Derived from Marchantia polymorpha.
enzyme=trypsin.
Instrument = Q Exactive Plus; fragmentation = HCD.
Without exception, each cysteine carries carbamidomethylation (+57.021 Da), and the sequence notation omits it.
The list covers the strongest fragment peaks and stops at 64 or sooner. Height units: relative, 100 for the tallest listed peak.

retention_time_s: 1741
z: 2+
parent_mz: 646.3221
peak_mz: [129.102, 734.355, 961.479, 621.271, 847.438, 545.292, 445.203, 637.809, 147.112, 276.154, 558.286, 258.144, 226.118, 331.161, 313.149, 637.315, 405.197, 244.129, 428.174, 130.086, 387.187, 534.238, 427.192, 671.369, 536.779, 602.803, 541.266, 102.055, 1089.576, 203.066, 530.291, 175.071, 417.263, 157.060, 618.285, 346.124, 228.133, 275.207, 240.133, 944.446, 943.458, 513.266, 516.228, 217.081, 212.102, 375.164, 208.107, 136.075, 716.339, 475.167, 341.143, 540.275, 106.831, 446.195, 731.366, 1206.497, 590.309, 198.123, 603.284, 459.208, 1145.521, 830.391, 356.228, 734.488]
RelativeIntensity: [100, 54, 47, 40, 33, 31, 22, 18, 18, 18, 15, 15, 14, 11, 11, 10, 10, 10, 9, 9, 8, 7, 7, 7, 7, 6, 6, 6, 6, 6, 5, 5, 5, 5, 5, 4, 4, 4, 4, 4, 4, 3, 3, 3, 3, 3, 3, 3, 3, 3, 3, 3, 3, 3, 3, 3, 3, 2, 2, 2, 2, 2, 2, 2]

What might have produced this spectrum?
SDKNILSEEEK
Certainty: 99%
Other candidates: none found

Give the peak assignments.
147.112 y1+
276.154 y2+
405.197 y3+
534.238 y4+
621.271 y5+
734.355 y6+
847.438 y7+
961.479 y8+
1089.576 y9+
545.292 y9++
602.803 y10++
203.066 b2+
331.161 b3+
445.203 b4+
558.286 b5+
671.369 b6+
1145.521 b10+
129.102 y1-H2O+
130.086 y1-NH3+
258.144 y2-H2O+
387.187 y3-H2O+
516.228 y4-H2O+
716.339 y6-H2O+
944.446 y8-NH3+
536.779 y9-NH3++
313.149 b3-H2O+
427.192 b4-H2O+
428.174 b4-NH3+
540.275 b5-H2O+
541.266 b5-NH3+
175.071 a2+
530.291 a5+
637.315 parent-H2O++
637.809 parent-NH3++
217.081 internal-SE
228.133 internal-NI
244.129 internal-DK
346.124 internal-SEE
356.228 internal-KNI
459.208 internal-LSEE
475.167 internal-SEEE
102.055 imm(E)

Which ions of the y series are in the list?
y1, y2, y3, y4, y5, y6, y7, y8, y9 and y10.

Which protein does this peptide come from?
Uncharacterized protein (AXG93_949s1020, A0A176W0B5), residues 30 to 40; number of other genes with the same peptide: 1.